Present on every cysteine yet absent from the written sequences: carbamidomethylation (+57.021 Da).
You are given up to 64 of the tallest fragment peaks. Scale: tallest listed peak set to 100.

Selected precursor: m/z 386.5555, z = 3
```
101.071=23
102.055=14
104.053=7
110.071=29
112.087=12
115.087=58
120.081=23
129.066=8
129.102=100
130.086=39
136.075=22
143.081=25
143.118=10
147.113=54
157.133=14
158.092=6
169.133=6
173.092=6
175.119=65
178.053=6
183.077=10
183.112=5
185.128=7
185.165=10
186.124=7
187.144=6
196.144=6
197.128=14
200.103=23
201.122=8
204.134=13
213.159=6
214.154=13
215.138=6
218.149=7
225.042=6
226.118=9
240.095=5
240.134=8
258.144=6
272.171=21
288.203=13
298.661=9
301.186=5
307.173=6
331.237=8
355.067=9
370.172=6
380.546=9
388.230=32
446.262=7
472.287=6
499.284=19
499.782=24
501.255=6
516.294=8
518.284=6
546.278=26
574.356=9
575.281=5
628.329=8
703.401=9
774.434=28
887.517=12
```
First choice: AAQIAEKDAIK
Match confidence: 0.99
Mods: none; Intensity explained: 44%; Source protein: Meiosis-specific nuclear structural protein 1 (MNS1, Q8NEH6); Taxon: Homo sapiens; Measured neutral mass: 1156.645 Da
Peaks accounted for: 101.071: imm(Q), 102.055: imm(E), 115.087: a2, 129.102: y1-H2O, 130.086: y1-NH3, 143.081: b2, 147.113: y1, 331.237: y3, 380.546: prec-H2O^3, 446.262: y4, 499.284: y9-H2O^2, 499.782: y9-NH3^2, 574.356: y5, 703.401: y6, 774.434: y7, 887.517: y8

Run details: The sample derives from Homo sapiens. Sample details: material: ejaculated spermatozoa. Digestion of the proteins employed trypsin. The experiment used HCD for fragmentation.